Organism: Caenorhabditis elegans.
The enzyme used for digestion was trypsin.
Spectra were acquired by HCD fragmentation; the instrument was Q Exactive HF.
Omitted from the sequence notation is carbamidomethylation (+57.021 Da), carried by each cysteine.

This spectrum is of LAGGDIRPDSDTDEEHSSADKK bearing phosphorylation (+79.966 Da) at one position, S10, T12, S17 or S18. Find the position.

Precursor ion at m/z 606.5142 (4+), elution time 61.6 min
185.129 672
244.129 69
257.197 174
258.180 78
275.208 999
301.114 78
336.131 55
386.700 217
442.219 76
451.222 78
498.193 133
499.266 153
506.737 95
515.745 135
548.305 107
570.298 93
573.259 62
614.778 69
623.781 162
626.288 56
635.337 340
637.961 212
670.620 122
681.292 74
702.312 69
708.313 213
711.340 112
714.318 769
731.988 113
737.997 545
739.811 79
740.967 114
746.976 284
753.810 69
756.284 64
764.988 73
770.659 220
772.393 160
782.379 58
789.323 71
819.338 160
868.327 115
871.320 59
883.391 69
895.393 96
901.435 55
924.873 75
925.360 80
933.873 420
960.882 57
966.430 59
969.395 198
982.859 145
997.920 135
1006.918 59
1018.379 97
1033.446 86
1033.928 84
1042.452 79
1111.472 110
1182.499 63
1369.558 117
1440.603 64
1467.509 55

What is seen for y11^2 at 623.781 and y12^2 at 681.292 fits S10 and does not fit T12. S10 fits y7^2 at 386.700, y11^2 at 623.781 and y6 at 635.337; the alternative, S17, fails to. Checked against y7^2 at 386.700, y11^2 at 623.781 and y6 at 635.337: S10 fits, no fit for S18. The modification is placed on S10, which gives LAGGDIRPDS(+79.97)DTDEEHSSADKK.

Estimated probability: 95%
Peak labels:
m/z 185.129: b2
m/z 244.129: DK internal
m/z 257.197: y2-18
m/z 258.180: y2-17
m/z 275.208: y2
m/z 301.114: AGGD internal
m/z 386.700: y7^2
m/z 442.219: y8-18^2
m/z 451.222: y8^2
m/z 506.737: y9-18^2
m/z 515.745: y9^2
m/z 548.305: y5
m/z 573.259: y10^2
m/z 614.778: y11-18^2
m/z 623.781: y11^2
m/z 635.337: y6
m/z 670.620: y17^3
m/z 681.292: y12^2
m/z 746.976: y20^3
m/z 756.284: y13-17^2
m/z 770.659: y21^3
m/z 772.393: y7
m/z 901.435: y8
m/z 1042.452: y19-98^2